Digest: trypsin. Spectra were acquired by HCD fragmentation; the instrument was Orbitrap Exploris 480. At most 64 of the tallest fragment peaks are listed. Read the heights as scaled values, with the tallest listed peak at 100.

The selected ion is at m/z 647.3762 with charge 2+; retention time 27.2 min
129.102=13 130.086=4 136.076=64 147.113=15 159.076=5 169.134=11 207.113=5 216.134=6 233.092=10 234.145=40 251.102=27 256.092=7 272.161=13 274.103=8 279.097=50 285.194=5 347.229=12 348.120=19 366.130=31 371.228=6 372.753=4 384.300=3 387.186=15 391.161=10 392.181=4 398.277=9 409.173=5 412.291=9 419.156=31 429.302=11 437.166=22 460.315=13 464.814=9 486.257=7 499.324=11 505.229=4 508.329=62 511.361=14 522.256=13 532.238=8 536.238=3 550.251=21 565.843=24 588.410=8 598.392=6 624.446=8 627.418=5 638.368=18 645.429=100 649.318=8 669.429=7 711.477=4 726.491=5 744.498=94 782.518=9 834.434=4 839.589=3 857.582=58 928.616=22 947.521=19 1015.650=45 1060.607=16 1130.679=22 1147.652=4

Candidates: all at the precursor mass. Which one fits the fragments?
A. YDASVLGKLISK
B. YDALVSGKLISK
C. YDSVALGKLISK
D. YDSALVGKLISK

Selected: D, YDSALVGKLISK.

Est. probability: 99%
Peak labels:
- y(1)-H2O, 129.10
- y(1)-NH3, 130.09
- imm. Y, 136.08
- y(1), 147.11
- SA internal, 159.08
- y(2)-H2O, 216.13
- y(2), 234.15
- a(2), 251.10
- DSA-H2O internal, 256.09
- SAL internal, 272.16
- DSA internal, 274.10
- b(2), 279.10
- VGK internal, 285.19
- y(3), 347.23
- b(3)-H2O, 348.12
- b(3), 366.13
- SALV internal, 371.23
- y(7)^2, 372.75
- DSAL internal, 387.19
- LVGK internal, 398.28
- a(4), 409.17
- GKLI internal, 412.29
- b(4)-H2O, 419.16
- b(4), 437.17
- y(4), 460.32
- y(9)^2, 464.81
- y(10)-H2O^2, 499.32
- y(10)^2, 508.33
- a(5), 522.26
- b(5)-H2O, 532.24
- b(5), 550.25
- y(11)^2, 565.84
- y(5), 588.41
- y(6)-H2O, 627.42
- parent-H2O^2, 638.37
- y(6), 645.43
- b(6), 649.32
- y(7)-H2O, 726.49
- y(7), 744.50
- b(8), 834.43
- y(8), 857.58
- y(9), 928.62
- b(9), 947.52
- y(10), 1015.65
- b(10), 1060.61
- y(11), 1130.68